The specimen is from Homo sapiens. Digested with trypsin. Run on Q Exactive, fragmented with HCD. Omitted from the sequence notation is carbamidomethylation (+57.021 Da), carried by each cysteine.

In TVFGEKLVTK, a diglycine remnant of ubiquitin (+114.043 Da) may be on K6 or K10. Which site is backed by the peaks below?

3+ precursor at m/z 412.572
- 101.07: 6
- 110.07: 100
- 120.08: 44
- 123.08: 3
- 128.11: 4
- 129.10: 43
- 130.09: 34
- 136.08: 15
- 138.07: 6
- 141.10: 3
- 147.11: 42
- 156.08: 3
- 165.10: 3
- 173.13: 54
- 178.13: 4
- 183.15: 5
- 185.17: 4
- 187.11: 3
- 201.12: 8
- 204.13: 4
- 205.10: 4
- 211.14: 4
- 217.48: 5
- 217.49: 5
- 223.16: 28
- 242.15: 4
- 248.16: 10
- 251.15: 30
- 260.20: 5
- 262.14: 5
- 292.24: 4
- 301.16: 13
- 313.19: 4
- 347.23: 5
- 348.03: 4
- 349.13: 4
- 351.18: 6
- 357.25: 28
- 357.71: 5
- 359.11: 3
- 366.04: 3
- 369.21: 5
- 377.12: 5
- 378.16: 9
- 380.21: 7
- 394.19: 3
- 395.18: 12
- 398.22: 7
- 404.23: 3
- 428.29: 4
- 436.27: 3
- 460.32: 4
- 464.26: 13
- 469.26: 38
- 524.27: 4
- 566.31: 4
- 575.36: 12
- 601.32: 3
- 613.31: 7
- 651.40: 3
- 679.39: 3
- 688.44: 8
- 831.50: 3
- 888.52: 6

There is a fit between y1 at 147.11, y2 at 248.16 and y3 at 347.23 and K6, and none between y1 at 147.11, y2 at 248.16 and y3 at 347.23 and K10. TVFGEK(gg)LVTK, modified at K6.

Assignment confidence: 99%
Assignments: {"173.13": "a2", "120.08": "immonium F", "129.10": "y1-H2O", "147.11": "y1", "130.09": "y1-NH3", "248.16": "y2", "201.12": "b2", "888.52": "y7", "347.23": "y3", "460.32": "y4", "831.50": "y6"}
Apparently also in the isolation window: HLFAPLK [z=2] - b2 251.15, y2 260.20, y3 357.25, b3 398.22, y4 428.29, b4 469.26, b5 566.31, y5 575.36, b6 679.39, y6 688.44